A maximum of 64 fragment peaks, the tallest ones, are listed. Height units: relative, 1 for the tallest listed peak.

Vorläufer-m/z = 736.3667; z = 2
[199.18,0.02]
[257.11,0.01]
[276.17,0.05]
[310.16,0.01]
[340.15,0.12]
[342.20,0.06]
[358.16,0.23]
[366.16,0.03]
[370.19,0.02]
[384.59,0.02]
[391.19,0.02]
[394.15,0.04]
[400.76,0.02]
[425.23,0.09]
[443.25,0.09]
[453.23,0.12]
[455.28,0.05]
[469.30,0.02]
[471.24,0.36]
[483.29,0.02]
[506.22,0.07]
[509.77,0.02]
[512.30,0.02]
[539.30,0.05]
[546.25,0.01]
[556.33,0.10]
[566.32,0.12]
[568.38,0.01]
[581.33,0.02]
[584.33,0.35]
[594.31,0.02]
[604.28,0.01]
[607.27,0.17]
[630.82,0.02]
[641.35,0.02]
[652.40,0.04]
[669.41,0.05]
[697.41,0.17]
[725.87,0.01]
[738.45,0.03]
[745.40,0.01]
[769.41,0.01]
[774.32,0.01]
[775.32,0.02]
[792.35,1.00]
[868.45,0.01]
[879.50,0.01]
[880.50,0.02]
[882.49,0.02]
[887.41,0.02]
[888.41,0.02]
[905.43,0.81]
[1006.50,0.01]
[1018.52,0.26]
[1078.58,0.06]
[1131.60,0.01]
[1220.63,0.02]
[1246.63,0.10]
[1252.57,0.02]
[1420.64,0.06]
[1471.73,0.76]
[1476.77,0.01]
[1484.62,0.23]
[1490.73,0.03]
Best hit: unidentified
Observed mass: 1470.719 Da

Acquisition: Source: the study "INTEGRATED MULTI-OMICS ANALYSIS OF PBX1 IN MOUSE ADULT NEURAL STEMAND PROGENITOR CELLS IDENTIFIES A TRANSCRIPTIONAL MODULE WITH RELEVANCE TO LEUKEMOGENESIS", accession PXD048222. Sample origin: Mus musculus. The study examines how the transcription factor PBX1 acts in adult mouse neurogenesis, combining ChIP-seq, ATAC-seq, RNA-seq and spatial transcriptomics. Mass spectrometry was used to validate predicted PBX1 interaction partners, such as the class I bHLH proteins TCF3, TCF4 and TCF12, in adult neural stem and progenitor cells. The digest was prepared with trypsin. Instrument: timsTOF Pro 2. Fragments with a clear isotope pattern were recalculated as singly charged ions.